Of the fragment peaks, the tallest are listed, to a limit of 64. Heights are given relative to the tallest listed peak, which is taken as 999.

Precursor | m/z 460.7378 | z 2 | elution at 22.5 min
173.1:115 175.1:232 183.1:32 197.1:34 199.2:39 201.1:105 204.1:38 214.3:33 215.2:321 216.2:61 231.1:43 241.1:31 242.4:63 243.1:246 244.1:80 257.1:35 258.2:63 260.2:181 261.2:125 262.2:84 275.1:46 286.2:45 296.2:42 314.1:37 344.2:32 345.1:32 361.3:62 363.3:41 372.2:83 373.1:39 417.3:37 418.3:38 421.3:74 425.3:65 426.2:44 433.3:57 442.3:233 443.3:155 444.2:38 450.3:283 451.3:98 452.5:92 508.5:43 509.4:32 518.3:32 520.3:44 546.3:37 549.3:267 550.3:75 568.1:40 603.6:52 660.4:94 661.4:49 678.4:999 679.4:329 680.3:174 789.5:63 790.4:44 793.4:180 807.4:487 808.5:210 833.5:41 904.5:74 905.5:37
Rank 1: IEEVSTSR
Confidence: confident, 99%
PTMs: none
Monoisotopic mass: 919.4611 Da
Precursor mass error: -0.0 ppm
Share of listed intensity explained: 57%
Neutral mass: 919.461 Da
Peak identities: y1 (175.1) | y2 (262.2) | y3 (363.3) | y4 (450.3) | y5 (549.3) | y5 2+ (275.1) | y6 (678.4) | y7 (807.4) | b2 (243.1) | b3 (372.2) | y4-NH3 (433.3) | y6-H2O (660.4) | a2 (215.2) | a3 (344.2) | y4 M+1 (451.3) | y5 M+1 (550.3) | y6 M+1 (679.4) | y7 M+1 (808.5)

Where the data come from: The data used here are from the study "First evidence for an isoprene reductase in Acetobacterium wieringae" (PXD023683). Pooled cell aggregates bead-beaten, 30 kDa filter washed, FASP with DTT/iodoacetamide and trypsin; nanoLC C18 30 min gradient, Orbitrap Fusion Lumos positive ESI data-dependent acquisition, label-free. Conditions of this sample: organism: enrichment culture (Acetobacterium wieringae and Comamonas sp.); material: cells; medium: H2/bicarbonate minimal medium; treatment: no isoprene; time: 10 days. The digestion used trypsin. Setup: Orbitrap Fusion Lumos, HCD. Fragment tolerance: 0.5 m/z.